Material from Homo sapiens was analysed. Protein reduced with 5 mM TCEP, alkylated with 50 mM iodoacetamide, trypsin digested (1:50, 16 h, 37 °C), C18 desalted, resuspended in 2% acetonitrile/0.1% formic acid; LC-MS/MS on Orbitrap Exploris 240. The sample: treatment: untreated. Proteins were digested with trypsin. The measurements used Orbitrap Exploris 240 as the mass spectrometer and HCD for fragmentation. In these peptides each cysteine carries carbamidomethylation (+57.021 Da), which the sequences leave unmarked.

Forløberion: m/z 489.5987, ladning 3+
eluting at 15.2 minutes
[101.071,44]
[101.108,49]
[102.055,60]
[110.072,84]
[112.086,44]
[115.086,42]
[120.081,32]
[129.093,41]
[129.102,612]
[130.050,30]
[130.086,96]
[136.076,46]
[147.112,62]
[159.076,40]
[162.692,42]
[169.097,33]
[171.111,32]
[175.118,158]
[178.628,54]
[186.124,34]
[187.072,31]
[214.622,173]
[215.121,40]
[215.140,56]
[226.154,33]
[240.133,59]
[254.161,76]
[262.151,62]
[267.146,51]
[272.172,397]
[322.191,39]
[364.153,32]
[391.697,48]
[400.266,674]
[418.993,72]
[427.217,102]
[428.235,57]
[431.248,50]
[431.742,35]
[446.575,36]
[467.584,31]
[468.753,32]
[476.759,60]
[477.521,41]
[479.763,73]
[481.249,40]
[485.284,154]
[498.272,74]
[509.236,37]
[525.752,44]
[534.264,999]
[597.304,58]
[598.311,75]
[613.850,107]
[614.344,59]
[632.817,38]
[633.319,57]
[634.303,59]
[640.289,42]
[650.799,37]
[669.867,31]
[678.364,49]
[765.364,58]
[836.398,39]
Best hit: RRDPAGEAVDPRK
Reliability: 0.98
Other possibilities: -
Modified residues: none; Formula: C60H103N23O20; Error: -0.5 ppm; Intensity explained: 56%; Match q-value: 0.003; Source protein: Zinc finger CCHC domain-containing protein 3 (ZCCHC3, Q9NUD5); Protein positions: 101-113; Organism: Homo sapiens; Residues whose order the peaks leave open: R1-D3, P4-E7, V9-D10, P11-R12
Peak identities: b_10²⁺ 534.264; y_3 400.266; y_1-H2O 129.102; b_3²⁺ 214.622; b_8²⁺ 427.217; y_1-NH3 130.086; int. PR 254.161; y_4-NH3 498.272; y_1 147.112; imm. E 102.055; b_7-NH3 765.364; b_3 428.235; imm. K 101.108; b_7²⁺ 391.697; imm. R-NH3 112.086; b_10-NH3²⁺ 525.752; int. GE-CO 159.076; b_8-NH3 836.398; int. PA 169.097; int. AV 171.111; int. GE 187.072